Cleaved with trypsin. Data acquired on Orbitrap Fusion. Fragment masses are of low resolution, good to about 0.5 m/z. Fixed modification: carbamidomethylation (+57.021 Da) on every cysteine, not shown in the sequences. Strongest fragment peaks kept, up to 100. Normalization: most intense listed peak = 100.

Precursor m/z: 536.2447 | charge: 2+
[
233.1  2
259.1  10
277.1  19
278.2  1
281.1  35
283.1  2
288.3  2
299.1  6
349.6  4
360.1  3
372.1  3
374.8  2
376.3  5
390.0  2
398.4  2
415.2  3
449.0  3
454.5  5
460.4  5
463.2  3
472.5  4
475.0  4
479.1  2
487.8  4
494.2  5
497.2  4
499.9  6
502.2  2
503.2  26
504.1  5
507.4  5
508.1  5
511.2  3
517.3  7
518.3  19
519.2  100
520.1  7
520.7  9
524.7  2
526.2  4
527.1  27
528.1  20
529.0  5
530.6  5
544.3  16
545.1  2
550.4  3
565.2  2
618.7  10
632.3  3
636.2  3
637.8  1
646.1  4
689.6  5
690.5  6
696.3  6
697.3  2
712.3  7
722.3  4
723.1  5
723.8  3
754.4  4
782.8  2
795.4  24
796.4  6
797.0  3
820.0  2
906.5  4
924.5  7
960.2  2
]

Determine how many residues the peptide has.
10 residues in total.

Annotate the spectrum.
277.1  y2
544.3  y5
712.3  y7
259.1  b2
360.1  b3
696.3  b7
795.4  b8
526.2  y5-H2O
527.1  precursor-H2O²⁺
697.3  b7 M+1
796.4  b8 M+1

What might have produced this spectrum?
EETPAPAVEE (0.99)

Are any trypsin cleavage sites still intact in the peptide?
Zero.

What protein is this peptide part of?
MFS transporter (B2M23_02250, A0AAC9QRQ8), residues 421 to 430 (shared; other genes: 1).